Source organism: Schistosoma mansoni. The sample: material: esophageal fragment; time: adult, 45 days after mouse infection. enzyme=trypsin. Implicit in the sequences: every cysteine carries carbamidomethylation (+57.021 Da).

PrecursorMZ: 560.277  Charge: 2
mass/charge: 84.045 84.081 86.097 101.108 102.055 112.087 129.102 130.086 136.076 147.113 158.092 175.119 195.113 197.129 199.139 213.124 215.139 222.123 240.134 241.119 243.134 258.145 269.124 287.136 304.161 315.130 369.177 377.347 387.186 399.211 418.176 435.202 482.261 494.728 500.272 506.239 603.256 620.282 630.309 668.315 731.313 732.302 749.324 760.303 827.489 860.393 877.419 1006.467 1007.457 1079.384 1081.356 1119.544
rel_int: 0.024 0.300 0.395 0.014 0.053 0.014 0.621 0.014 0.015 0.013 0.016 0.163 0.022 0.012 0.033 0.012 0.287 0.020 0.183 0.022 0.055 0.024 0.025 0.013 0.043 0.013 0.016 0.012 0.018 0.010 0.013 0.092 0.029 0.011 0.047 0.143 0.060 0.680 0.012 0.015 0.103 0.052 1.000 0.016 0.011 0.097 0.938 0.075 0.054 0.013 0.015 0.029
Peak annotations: 175.119 is y1+ | 304.161 is y2+ | 435.202 is y3+ | 506.239 is y4+ | 620.282 is y5+ | 749.324 is y6+ | 877.419 is y7+ | 1006.467 is y8+ | 243.134 is b2+ | 500.272 is b4+ | 158.092 is y1-NH3+ | 287.136 is y2-NH3+ | 418.176 is y3-NH3+ | 603.256 is y5-NH3+ | 731.313 is y6-H2O+ | 732.302 is y6-NH3+ | 860.393 is y7-NH3+ | 494.728 is y8-H2O++ | 482.261 is b4-H2O+ | 215.139 is a2+ | 1119.544 is prec+ | 240.134 is internal-EK-H2O | 258.145 is internal-EK | 315.130 is internal-ENA | 369.177 is internal-EKE-H2O | 387.186 is internal-EKE | 84.045 is imm(E-H2O) | 84.081 is imm(K-NH3) | 86.097 is imm(L/I) | 101.108 is imm(K) | 102.055 is imm(E) | 112.087 is imm(R-NH3)
Likeliest peptide: LEKENAMER, near certain, 99%
PTMs: none | Formula: C45H78N14O17S | Theoretical neutral mass: 1118.5390 Da | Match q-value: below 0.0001 | Order taken from the database: none